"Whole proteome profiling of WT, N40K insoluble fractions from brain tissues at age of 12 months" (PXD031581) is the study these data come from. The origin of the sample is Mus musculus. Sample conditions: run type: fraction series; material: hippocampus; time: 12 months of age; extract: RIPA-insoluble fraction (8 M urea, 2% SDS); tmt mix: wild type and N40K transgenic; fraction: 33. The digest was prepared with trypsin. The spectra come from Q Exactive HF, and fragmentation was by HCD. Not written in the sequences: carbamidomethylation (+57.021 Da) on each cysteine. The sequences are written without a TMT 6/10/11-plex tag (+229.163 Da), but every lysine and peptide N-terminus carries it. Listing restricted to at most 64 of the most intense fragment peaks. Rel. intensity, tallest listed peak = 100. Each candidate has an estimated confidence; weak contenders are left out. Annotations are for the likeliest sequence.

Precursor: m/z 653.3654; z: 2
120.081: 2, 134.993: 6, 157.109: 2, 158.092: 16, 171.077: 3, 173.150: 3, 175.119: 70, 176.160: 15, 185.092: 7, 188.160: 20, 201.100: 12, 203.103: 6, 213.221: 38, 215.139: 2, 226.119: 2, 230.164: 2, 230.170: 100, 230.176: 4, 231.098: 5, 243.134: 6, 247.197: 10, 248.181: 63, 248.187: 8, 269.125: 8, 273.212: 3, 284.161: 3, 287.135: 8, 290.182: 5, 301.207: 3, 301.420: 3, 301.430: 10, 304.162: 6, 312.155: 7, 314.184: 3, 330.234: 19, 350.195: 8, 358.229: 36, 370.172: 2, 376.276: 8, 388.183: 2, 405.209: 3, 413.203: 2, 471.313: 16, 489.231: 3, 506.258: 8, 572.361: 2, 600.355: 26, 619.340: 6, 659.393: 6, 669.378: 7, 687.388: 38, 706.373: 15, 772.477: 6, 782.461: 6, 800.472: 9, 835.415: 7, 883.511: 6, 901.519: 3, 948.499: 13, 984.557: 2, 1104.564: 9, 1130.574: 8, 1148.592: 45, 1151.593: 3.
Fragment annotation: y_1 +R = 175.119; y_2 +E = 304.162; y_3 +T = 405.209; y_4 +T = 506.258; y_5 +I = 619.340; y_6 +S = 706.373; y_7 +E = 835.415; y_8 +L = 948.499; b_1 +Q = 358.229; b_2 +L = 471.313; b_3 +E = 600.355; b_4 +S = 687.388; b_5 +I = 800.472; b_6 +T = 901.519; y_1-H2O = 157.109; y_1-NH3 = 158.092; y_2-NH3 = 287.135; y_3-NH3 = 388.183; y_4-NH3 = 489.231; b_4-H2O = 669.378; b_5-H2O = 782.461; b_6-H2O = 883.511; b_7-H2O = 984.557; a_1 = 330.234; a_3 = 572.361; a_4 = 659.393; a_5 = 772.477; int. TT-H2O = 185.092; int. TT = 203.103; int. IT = 215.139; int. TE = 231.098; int. LE = 243.134; whole tag = 230.170
Proposed peptides:
- QLESITTER | secure
PTMs: only the fixed ones | Elemental formula: C52[13C]4H97N14[15N]O20 | Calculated mass: 1304.7139 Da | Explained intensity: 60% | Backbone bonds with an ion: 8 of 8 | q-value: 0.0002 | Precursor neutral mass: 1304.716 Da | Residues the ladder does not order: none